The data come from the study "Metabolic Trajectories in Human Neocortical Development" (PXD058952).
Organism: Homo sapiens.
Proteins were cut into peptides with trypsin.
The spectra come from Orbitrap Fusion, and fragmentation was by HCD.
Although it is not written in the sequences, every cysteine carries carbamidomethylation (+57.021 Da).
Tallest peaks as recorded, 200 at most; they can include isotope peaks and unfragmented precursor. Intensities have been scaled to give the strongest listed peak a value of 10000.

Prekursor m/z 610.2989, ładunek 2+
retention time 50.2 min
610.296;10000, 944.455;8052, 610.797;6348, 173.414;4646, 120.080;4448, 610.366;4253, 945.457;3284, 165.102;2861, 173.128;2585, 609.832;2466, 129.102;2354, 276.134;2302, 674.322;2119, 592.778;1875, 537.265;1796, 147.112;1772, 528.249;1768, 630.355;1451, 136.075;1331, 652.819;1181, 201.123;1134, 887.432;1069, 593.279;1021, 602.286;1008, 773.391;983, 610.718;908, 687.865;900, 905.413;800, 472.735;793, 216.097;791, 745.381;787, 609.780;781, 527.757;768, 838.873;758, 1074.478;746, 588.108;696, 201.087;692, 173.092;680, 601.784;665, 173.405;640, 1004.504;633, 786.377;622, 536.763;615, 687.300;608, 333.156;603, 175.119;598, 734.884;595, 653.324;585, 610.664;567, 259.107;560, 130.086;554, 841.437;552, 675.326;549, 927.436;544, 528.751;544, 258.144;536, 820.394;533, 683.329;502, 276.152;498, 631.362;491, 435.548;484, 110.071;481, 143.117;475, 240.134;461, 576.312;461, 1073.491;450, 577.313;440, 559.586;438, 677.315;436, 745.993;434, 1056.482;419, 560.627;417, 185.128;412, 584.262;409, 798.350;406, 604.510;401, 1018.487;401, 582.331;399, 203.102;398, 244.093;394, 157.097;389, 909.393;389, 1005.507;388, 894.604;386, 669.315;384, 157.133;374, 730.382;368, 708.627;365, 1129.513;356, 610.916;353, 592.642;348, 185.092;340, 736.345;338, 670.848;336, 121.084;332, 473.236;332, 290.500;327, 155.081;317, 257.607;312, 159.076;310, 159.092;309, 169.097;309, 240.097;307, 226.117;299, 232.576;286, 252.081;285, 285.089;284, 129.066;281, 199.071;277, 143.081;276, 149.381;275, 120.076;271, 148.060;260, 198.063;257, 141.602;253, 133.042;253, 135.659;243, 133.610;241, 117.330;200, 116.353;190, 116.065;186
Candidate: FQGNVHNFEK
Confidence in the match: 0.99
Runners-up: none found
Precursor mass error: +4.2 ppm; Intensity explained: 42%; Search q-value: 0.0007
Explained peaks: immonium H = 110.071; immonium F = 120.080; immonium F 13C = 121.084; y(1)-H2O = 129.102; y(1)-NH3 = 130.086; y(1) = 147.112; y(2)-H2O = 258.144; b(2)-NH3 = 259.107; b(2) = 276.134; y(2) = 276.152; b(3) = 333.156; y(8)++ = 472.735; y(8)++ 13C = 473.236; y(9)-H2O++ = 527.757; b(5)-H2O = 528.249; y(9)++ = 536.763; y(4) = 537.265; precursor-NH3++ = 601.784; precursor++ = 610.296; y(5) = 674.322; y(5) 13C = 675.326; b(6) = 683.329; y(6) = 773.391; y(7) = 887.432; y(8)-NH3 = 927.436; b(8) = 944.455; b(8) 13C = 945.457; b(9) = 1073.491